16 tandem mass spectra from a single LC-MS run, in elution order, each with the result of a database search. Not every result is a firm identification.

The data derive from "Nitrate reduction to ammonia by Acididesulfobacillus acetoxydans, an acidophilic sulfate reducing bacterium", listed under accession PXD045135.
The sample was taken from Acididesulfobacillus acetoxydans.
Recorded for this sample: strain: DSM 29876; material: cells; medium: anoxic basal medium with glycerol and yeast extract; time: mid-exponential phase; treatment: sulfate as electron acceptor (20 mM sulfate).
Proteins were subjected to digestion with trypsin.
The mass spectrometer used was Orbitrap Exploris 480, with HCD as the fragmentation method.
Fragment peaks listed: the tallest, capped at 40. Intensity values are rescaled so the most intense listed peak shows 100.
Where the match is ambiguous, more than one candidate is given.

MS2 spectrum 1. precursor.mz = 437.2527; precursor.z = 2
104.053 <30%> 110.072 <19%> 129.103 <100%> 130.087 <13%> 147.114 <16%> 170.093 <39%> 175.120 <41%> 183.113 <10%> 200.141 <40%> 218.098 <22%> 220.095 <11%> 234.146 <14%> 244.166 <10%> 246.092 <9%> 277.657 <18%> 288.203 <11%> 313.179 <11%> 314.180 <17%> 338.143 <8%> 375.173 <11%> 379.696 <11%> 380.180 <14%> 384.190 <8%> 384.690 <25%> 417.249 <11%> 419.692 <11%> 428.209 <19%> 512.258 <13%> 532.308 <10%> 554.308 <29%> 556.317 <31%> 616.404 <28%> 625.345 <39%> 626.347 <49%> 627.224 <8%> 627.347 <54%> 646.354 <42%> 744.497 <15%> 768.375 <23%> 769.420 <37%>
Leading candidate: unidentified
Measured neutral mass: 872.491 Da

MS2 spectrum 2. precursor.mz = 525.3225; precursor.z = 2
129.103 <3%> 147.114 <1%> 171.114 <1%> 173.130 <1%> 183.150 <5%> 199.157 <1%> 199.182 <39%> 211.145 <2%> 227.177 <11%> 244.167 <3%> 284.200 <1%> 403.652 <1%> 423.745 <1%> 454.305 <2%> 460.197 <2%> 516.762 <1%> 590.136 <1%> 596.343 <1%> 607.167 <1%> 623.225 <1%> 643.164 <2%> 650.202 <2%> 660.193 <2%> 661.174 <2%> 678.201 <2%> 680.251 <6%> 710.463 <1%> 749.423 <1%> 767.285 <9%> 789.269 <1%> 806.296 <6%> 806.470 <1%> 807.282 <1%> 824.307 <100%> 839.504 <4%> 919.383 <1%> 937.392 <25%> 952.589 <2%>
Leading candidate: unassigned
Measured neutral mass: 1048.630 Da

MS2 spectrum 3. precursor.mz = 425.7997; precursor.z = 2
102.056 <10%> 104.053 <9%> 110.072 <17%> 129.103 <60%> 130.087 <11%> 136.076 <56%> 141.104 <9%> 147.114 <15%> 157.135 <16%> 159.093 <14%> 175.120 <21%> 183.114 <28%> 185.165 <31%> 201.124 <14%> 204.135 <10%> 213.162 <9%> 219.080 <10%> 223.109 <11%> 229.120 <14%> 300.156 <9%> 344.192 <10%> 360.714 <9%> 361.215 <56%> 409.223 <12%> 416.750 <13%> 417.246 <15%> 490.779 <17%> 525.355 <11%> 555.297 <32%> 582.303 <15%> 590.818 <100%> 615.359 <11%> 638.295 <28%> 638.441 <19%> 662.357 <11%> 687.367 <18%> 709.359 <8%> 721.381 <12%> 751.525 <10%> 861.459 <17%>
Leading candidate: VLIHLKK (prob. 0.80)
Measured neutral mass: 849.585 Da
Peak annotations: y1 +K at 147.114, y4 +HLK at 525.355, y5 +I at 638.441, y6 +L at 751.525, b2 +VL at 213.162, y1-H2O at 129.103, y1-NH3 at 130.087, a2 at 185.165, H immonium at 110.072

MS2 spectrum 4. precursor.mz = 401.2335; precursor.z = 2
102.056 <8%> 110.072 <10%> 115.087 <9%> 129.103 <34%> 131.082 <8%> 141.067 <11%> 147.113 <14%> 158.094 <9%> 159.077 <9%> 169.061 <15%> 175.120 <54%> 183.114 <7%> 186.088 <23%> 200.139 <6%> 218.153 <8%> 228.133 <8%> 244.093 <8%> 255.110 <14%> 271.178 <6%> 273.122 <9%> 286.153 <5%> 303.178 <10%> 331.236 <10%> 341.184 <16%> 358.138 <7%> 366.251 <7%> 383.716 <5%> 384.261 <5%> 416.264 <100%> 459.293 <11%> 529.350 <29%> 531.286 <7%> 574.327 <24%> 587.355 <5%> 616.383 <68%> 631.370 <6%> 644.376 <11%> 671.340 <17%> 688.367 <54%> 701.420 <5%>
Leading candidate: none found
Measured neutral mass: 800.452 Da

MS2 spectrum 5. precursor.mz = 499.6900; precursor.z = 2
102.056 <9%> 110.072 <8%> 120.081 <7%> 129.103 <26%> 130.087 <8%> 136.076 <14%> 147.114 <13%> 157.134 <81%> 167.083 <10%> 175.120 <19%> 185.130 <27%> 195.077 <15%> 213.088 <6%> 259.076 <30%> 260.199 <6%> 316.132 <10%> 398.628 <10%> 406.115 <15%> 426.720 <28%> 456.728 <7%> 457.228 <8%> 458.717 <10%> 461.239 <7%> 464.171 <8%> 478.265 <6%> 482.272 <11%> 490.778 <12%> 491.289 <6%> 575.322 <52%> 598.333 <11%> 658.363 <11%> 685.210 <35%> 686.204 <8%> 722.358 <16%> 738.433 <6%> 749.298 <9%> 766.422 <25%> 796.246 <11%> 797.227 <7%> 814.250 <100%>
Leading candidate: none found
Measured neutral mass: 997.365 Da

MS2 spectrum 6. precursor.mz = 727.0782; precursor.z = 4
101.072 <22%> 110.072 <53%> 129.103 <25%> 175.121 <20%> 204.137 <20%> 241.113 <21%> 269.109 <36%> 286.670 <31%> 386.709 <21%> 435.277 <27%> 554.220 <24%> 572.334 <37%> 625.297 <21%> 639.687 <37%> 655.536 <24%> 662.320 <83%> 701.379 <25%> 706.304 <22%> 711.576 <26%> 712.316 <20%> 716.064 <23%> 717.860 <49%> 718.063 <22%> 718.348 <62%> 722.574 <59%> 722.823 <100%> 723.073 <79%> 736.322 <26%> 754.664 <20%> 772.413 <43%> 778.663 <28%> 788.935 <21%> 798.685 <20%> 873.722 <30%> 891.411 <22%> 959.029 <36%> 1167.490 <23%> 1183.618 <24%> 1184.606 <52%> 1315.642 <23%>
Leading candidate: none found
Measured neutral mass: 2904.284 Da

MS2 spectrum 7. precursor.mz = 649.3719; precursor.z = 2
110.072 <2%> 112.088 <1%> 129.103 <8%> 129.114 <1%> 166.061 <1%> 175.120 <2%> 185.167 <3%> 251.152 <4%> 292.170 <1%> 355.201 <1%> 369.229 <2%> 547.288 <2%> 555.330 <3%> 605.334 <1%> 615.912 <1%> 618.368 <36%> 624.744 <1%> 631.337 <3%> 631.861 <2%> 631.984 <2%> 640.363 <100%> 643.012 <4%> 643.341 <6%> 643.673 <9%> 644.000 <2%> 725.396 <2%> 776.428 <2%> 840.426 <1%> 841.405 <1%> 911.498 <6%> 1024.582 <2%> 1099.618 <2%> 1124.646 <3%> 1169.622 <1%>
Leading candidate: no peptide assigned
Measured neutral mass: 1296.729 Da

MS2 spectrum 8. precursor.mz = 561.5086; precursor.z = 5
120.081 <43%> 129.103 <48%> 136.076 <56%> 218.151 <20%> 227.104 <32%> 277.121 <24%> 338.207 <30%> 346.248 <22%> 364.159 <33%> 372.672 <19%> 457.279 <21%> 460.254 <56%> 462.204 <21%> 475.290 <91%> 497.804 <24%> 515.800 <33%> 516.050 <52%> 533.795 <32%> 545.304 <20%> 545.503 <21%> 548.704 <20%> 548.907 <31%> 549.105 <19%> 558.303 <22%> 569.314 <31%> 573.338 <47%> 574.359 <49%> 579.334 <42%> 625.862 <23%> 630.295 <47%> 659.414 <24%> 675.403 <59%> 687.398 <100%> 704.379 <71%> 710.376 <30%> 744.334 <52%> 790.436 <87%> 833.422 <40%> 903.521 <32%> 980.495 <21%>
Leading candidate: no reliable match
Measured neutral mass: 2802.507 Da

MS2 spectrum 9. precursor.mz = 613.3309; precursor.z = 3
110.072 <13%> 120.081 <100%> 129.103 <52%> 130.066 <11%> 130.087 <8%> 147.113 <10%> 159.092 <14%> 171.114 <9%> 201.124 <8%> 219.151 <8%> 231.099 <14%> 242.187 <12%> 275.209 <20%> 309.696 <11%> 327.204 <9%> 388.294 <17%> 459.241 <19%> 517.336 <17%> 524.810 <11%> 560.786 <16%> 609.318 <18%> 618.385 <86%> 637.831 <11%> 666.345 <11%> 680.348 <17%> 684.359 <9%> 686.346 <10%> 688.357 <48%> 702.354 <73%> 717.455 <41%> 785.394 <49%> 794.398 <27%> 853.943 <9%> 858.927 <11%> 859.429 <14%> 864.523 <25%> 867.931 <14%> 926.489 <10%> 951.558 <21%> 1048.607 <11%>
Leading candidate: no peptide assigned
Measured neutral mass: 1836.971 Da
Part of the spectrum fits: TPKLDELEHGPWPSFVTEIKK, charge 4, m/z 613.58; its peaks: y1 at 147.113, y2 at 275.209, b3 at 327.204, y3 at 388.294, y4 at 517.336, y5 at 618.385, b6 at 684.359, y6 at 717.455, y7 at 864.523, b8 at 926.489, y9 at 1048.607

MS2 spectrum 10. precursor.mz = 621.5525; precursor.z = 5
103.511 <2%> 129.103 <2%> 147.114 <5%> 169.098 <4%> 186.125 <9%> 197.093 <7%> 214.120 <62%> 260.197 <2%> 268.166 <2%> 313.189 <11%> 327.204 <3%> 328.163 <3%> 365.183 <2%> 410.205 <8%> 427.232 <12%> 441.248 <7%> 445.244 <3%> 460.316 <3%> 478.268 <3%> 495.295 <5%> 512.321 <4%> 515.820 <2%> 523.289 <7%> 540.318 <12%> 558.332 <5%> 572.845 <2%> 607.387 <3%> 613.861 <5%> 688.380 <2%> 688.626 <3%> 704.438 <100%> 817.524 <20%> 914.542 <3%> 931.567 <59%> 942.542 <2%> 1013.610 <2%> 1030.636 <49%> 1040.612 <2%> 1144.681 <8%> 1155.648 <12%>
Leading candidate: VAALPYDVFNRQEALAEVRKEPLSFLK (prob. 0.60)
Measured neutral mass: 3102.726 Da
Peak annotations: y1 +K at 147.114, y2 +L at 260.197, y5 +LSF at 607.387, y6 +P at 704.438, y1-H2O at 129.103, internal ALPY at 445.244, internal PLSFL at 558.332
Probable second peptide in the scan: VNVNIPFSLIK, charge 2, m/z 622.38; its peaks: b2 at 214.120, b3 at 313.189, b4 at 427.232, y4 at 460.316, b5 at 540.318, y7 at 817.524, y8 at 931.567, y9 at 1030.636

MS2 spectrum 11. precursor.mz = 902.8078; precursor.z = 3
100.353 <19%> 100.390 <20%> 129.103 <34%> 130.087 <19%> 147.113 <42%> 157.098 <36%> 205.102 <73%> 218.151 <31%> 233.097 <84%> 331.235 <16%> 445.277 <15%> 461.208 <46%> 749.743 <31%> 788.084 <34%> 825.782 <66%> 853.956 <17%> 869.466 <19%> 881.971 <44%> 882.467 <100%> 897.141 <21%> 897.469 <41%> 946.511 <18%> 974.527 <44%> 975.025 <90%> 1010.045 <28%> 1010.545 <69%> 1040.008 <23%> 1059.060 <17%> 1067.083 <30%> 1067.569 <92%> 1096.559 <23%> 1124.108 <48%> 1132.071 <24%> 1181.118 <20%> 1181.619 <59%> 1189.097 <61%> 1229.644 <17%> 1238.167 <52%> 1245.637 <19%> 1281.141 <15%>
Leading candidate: unassigned
Measured neutral mass: 2705.402 Da

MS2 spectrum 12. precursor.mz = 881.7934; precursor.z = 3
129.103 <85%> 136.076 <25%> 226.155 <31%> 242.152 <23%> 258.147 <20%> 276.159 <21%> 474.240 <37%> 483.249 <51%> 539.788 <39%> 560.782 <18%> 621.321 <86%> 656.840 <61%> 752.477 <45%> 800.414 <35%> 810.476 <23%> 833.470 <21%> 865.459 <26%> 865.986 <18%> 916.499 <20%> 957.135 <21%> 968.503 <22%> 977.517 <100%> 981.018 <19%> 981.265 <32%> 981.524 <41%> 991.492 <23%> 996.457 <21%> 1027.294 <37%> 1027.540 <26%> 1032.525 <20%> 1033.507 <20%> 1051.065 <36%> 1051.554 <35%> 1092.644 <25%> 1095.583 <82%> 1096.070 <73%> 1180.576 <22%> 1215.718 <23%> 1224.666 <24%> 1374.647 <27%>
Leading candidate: none found
Measured neutral mass: 2642.358 Da

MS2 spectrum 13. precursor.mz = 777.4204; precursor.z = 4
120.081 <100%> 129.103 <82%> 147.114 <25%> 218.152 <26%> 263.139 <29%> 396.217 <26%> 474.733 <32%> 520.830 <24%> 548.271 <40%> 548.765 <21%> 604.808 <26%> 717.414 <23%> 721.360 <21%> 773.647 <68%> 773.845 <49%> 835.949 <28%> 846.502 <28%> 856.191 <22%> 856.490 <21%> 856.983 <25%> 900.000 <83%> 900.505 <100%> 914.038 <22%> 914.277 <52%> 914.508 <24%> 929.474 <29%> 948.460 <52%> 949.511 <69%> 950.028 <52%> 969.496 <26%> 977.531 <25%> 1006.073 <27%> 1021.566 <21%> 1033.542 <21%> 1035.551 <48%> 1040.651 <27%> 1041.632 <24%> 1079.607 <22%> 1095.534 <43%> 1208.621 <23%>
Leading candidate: no peptide assigned
Measured neutral mass: 3105.652 Da

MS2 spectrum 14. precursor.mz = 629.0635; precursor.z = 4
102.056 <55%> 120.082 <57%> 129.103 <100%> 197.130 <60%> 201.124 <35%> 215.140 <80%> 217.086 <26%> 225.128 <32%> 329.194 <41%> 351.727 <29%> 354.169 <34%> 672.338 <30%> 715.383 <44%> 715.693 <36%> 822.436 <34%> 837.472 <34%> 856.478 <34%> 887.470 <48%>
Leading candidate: no reliable match
Measured neutral mass: 2512.225 Da

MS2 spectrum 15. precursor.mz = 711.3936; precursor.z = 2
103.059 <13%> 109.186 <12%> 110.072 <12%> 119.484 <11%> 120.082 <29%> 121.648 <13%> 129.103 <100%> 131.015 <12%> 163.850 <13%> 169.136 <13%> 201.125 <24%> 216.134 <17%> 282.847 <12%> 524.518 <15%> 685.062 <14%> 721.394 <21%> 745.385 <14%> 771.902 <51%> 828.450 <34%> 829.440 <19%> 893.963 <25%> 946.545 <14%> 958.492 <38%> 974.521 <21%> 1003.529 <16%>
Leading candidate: unidentified
Measured neutral mass: 1420.773 Da

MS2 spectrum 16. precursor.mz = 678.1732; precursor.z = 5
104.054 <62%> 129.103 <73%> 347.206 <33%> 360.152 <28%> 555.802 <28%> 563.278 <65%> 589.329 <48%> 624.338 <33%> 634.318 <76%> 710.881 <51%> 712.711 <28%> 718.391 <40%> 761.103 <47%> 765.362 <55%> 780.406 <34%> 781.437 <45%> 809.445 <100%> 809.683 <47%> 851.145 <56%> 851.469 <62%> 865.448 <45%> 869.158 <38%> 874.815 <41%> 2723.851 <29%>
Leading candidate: unknown
Measured neutral mass: 3385.830 Da